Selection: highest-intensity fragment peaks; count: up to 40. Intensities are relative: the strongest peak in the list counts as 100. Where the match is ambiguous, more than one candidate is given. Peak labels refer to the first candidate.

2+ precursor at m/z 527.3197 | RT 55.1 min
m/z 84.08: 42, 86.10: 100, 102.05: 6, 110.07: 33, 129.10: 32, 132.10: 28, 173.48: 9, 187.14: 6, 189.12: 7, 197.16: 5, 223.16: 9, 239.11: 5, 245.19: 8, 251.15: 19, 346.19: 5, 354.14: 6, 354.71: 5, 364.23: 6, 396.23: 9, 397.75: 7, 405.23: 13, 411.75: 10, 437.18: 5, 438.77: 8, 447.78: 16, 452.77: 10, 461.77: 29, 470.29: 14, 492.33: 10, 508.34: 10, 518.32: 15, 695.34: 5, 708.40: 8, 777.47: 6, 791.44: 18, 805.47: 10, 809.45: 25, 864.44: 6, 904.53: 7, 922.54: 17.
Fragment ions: y1 +L = 132.10 | y2 +L = 245.19 | b4 = 492.33 | b6 +TD = 708.40 | b6²⁺ = 354.71 | b7 +T = 809.45 | b7²⁺ = 405.23 | b8 +L = 922.54 | b8²⁺ = 461.77 | b6-NH3²⁺ = 346.19 | b7-H2O = 791.44 | b7-H2O²⁺ = 396.23 | b8-H2O = 904.53 | b8-H2O²⁺ = 452.77 | prec-H2O²⁺ = 518.32 | int. LH-CO = 223.16 | int. HT = 239.11 | int. LH = 251.15 | int. HTD = 354.14 | int. LLH = 364.23 | immonium K-NH3 = 84.08 | immonium L/I = 86.10 | immonium H = 110.07
Candidate: KLLHTDTLL [almost certain, 99%]
PTMs: none
Chemical formula: C48H84N12O14
Mass error: +1.8 ppm
Share of listed intensity explained: 73%
Cleavages seen: 4 of 8
Protein's organism: Homo sapiens
Precursor neutral mass: 1052.625 Da
Order not shown by the fragments: K1-H4, T5-D6

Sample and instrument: Sample species: Homo sapiens. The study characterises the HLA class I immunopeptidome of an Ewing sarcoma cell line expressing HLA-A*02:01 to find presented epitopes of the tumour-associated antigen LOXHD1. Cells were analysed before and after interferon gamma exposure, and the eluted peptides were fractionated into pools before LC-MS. Recorded for this sample: run type: fraction series; strain: SK-N-MC expressing HLA-A*02:01; material: cells; health: Ewing sarcoma; treatment: interferon gamma; dose: 100 IU/mL; time: 24 h; extract: HLA class I peptides (bb7.2 immunoprecipitation); fraction: 1. The analysis was done without digesting the sample with a protease. Instrument = Orbitrap Fusion; fragmentation = HCD.